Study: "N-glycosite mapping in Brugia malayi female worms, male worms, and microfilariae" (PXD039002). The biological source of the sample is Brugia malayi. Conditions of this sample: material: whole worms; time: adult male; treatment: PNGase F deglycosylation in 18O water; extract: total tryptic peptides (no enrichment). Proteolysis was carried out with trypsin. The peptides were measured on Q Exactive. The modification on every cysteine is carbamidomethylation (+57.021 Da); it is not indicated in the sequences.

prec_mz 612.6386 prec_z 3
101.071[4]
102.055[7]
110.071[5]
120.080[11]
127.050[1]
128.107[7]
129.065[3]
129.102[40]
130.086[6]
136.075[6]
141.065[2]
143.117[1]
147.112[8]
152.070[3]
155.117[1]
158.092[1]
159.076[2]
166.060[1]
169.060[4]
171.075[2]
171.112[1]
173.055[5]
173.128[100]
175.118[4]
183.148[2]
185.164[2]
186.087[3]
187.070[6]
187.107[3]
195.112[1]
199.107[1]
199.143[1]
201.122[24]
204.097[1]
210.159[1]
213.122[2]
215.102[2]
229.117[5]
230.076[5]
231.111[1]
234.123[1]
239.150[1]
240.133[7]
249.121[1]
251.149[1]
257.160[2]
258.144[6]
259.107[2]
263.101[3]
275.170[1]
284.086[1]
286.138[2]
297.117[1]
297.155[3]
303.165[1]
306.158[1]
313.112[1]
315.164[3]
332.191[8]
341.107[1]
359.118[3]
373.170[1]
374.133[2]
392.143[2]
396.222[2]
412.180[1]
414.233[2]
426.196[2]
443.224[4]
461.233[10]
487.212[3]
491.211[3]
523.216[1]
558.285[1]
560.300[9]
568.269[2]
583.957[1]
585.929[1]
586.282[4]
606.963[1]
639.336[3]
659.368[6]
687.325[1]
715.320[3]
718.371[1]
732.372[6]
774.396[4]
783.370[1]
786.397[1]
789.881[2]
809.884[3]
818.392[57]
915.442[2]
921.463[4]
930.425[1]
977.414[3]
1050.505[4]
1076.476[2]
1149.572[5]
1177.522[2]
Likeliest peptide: SLGDGEKVEFDVVEGQK
Reliability: 99%
PTMs: none
Elemental formula: C79H126N20O30
Theoretical neutral mass: 1834.8949 Da
Mass error: -0.5 ppm
Backbone bonds with an ion: 14 of 16
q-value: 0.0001
Ion assignments: 173.128 a2+, 818.392 y15++, 129.102 y1-H2O+, 201.122 b2+, 120.080 imm(F), 461.233 y4+, 560.300 y5+, 147.112 y1+, 332.191 y3+, 240.133 b3-H2O+, 102.055 imm(E), 258.144 b3+, 187.070 int. GE, 130.086 y1-NH3+, 732.372 y13++, 659.368 y6+, 173.055 int. GD, 229.117 int. VE, 1149.572 y10+, 230.076 int. GDG, 921.463 y8+, 443.224 y4-H2O+, 101.071 imm(Q), 1050.505 y9+, 169.060 int. GE-H2O, 774.396 y7+, 263.101 int. FD, 359.118 int. GDGE, 187.107 int. DV-CO, 186.087 int. GQ, 639.336 y11++, 491.211 int. VEFD, 809.884 y15-NH3++, 315.164 y3-NH3+, 789.881 y14++, 257.160 y2-H2O+, 392.143 int. EFD, 374.133 int. EFD-H2O, 414.233 int. GEKV, 159.076 int. GE-CO, 1177.522 b11+, 286.138 int. LGD, 915.442 b9+, 215.102 int. DV, 275.170 y2+, 687.325 b7+, 199.143 int. VV, 171.112 int. LG, 606.963 precursor-NH3+++, 158.092 int. GQ-CO, 412.180 b5-H2O+, 373.170 b4+, 143.117 int. LG-CO, 786.397 b8+